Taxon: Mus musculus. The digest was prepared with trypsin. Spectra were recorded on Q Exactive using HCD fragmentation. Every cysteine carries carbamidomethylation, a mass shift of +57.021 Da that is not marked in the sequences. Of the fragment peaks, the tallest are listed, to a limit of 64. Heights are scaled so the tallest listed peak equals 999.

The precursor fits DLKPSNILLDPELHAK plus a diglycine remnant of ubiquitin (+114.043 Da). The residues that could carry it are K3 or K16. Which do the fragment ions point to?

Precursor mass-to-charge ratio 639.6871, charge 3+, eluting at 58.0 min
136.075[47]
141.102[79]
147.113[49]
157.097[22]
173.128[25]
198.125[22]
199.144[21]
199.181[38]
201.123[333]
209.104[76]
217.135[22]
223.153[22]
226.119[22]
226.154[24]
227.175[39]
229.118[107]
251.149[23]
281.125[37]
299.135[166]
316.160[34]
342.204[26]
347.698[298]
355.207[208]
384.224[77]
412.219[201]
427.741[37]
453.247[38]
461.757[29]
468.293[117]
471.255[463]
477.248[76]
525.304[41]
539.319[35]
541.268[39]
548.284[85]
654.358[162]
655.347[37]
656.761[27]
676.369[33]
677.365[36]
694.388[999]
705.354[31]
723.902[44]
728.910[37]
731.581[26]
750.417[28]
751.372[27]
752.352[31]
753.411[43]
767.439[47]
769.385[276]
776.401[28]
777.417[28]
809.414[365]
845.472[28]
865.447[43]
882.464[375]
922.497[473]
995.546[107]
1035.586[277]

The modified residue is K3: DLK[+114.0429]PSNILLDPELHAK. K3 fits b3 at 471.255, y6 at 694.388 and y8 at 922.497; the alternative, K16, fails to.

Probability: 0.99
Explained peaks: 147.11 = y1; 199.18 = internal IL-CO; 201.12 = a2; 209.10 = internal HA; 223.15 = internal LH-CO; 227.18 = internal IL; 229.12 = b2; 251.15 = internal LH; 281.13 = internal PSN-H2O; 299.14 = internal PSN; 342.20 = internal LLD; 347.70 = y6^2; 355.21 = y3; 412.22 = internal PSNI; 453.25 = b3-H2O; 461.76 = y8^2; 468.29 = y4; 471.26 = b3; 477.25 = internal PELH; 525.30 = internal PSNIL; 548.28 = internal PELHA; 655.35 = b5; 676.37 = y6-H2O; 677.37 = y6-NH3; 694.39 = y6; 723.90 = y13^2; 751.37 = b6-H2O; 752.35 = b6-NH3; 769.39 = b6; 809.41 = y7; 865.45 = b7-NH3; 882.46 = b7; 922.50 = y8; 995.55 = b8; 1035.59 = y9